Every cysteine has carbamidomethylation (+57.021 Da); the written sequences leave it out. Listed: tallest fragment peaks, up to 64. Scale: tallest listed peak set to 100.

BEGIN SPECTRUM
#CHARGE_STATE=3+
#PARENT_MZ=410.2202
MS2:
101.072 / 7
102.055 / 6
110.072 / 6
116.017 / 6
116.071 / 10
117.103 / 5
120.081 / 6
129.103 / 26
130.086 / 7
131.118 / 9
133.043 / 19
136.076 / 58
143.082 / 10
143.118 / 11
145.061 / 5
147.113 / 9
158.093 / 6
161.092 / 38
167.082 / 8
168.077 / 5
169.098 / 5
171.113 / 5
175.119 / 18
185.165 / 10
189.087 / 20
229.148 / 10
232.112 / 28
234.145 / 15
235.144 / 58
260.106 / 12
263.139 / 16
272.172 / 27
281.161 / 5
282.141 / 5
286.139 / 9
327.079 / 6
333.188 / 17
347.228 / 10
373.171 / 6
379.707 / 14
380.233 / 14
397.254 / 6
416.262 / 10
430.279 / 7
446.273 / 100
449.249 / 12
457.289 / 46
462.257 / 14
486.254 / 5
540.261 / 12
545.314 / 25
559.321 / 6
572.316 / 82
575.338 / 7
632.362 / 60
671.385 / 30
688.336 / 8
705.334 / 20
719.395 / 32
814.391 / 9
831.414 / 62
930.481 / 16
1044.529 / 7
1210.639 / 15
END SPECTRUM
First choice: QGLVCVDGKPR
Confidence: very strong
Also possible: none found
Mods: only the fixed ones
Formula: C51H89N17O16S
Precursor error: -0.5 ppm
Intensity explained: 32%
Bonds covered: 7 of 10
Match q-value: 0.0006
Measured neutral mass: 1227.639 Da
Peak identities:
101.07,a1
133.04,imm(C(cam))
158.09,a2
168.08,b2-H2O
175.12,y1
229.15,y4++
272.17,y2
281.16,b3-H2O
282.14,b3-NH3
380.23,b4-H2O
457.29,y4
540.26,b5-H2O
572.32,y5
671.39,y6
814.39,y7-NH3
831.41,y7
930.48,y8

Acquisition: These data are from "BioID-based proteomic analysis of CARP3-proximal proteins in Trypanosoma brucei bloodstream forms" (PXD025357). The sample derives from Trypanosoma brucei. Sample details: material: cells; time: bloodstream form. Proteins were subjected to digestion with trypsin. Data were collected on Q Exactive. Where isotope peaks gave a fragment's charge, it was converted to its singly charged m/z.